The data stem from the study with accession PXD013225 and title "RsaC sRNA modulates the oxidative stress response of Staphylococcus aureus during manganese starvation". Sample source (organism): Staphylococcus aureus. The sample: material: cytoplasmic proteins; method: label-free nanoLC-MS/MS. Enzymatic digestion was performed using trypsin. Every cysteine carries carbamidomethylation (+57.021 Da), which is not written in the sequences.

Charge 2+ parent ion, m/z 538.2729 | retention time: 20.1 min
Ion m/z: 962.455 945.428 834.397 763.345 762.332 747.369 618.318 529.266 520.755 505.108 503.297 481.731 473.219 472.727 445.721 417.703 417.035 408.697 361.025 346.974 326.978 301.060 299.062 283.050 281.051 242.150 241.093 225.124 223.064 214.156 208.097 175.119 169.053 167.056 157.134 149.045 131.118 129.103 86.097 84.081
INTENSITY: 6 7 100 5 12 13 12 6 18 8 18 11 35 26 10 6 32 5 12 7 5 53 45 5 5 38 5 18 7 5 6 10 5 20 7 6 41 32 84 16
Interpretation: LQSEDAKER
Certainty: 0.99
Mods: none
Monoisotopic mass: 1074.5306 Da
Intensity explained: 55%
Cleavages seen: 6 of 8
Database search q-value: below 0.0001
Observed mass: 1074.531 Da
Matched peaks:
175.119 → y1
503.297 → y4
618.318 → y5
747.369 → y6
834.397 → y7
417.703 → y7(2+)
962.455 → y8
481.731 → y8(2+)
242.150 → b2
408.697 → y7-H2O(2+)
945.428 → y8-NH3
472.727 → y8-H2O(2+)
473.219 → y8-NH3(2+)
225.124 → b2-NH3
214.156 → a2
529.266 → prec-H2O(2+)
84.081 → K-NH3 immonium
86.097 → L/I immonium